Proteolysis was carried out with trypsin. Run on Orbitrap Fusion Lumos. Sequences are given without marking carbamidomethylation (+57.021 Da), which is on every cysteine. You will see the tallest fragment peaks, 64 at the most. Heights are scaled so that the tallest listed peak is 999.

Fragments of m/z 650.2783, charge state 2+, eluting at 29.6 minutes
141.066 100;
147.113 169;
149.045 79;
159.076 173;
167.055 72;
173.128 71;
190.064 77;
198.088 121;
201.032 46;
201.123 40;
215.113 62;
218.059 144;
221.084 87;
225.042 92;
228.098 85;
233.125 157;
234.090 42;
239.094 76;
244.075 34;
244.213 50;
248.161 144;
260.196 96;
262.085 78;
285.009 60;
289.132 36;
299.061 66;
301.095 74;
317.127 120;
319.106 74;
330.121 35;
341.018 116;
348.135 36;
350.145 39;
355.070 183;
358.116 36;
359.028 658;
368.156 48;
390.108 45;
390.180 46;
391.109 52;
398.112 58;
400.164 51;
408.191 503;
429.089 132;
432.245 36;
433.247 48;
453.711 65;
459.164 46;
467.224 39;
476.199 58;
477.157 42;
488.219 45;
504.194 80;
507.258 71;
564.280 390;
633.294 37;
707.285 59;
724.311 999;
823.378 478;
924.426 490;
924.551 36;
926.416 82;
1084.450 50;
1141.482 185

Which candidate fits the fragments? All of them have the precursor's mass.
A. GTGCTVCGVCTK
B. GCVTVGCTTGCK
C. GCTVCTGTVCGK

A; GTGCTVCGVCTK. Matched fragment ions of the b and y series: 11 for A, 3 for B and 4 for C.

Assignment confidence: 0.99
Peak labels: 147.113 = y1+, 248.161 = y2+, 408.191 = y3+, 507.258 = y4+, 564.280 = y5+, 724.311 = y6+, 823.378 = y7+, 924.426 = y8+, 1084.450 = y9+, 1141.482 = y10+, 159.076 = b2+, 390.180 = y3-H2O+, 707.285 = y6-NH3+, 453.711 = y8-H2O++, 141.066 = b2-H2O+, 198.088 = b3-H2O+, 358.116 = b4-H2O+, 459.164 = b5-H2O+, 173.128 = TV-CO internal, 190.064 = GC-CO internal, 201.123 = TV internal, 218.059 = GC internal, 234.090 = CT-CO internal, 244.075 = CT-H2O internal, 262.085 = CT internal, 301.095 = TGC-H2O internal, 317.127 = VCG internal, 319.106 = TGC internal, 477.157 = CGVC internal